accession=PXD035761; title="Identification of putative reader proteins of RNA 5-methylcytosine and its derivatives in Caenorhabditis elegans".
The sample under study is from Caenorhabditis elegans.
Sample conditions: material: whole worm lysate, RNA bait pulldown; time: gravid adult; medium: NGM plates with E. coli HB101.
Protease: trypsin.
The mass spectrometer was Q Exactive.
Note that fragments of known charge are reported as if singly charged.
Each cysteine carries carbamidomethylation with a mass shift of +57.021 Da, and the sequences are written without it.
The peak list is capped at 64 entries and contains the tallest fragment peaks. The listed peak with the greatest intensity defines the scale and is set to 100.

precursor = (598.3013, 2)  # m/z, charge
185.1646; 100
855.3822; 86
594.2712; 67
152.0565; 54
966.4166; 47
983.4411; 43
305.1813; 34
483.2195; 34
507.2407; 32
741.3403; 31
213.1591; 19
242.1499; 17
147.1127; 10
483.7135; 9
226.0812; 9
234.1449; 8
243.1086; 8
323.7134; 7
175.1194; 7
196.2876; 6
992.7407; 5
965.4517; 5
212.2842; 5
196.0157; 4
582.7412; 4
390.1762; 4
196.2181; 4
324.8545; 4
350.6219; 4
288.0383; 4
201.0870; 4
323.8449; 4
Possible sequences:
  VLQNFSSDASK, 99%
Theoretical neutral mass: 1194.5881 Da
Precursor error: -0.0 ppm
Intensity explained: 81%
Backbone bonds with an ion: 8 of 10
Source protein: Structural maintenance of chromosomes protein 5 (smc-5, Q18237)
Location: 423-433
Residues the ladder does not order: V1-L2, S7-D8
Fragment annotation: y1 (147.1127), a2 (185.1646), b2 (213.1591), y2 (234.1449), internal LQ (242.1499), internal QN (243.1086), y3 (305.1813), internal QNF (390.1762), y9-H2O^2 (483.2195), y9-NH3^2 (483.7135), y5 (507.2407), y6 (594.2712), y7 (741.3403), y8 (855.3822), y9-NH3 (966.4166), y9 (983.4411)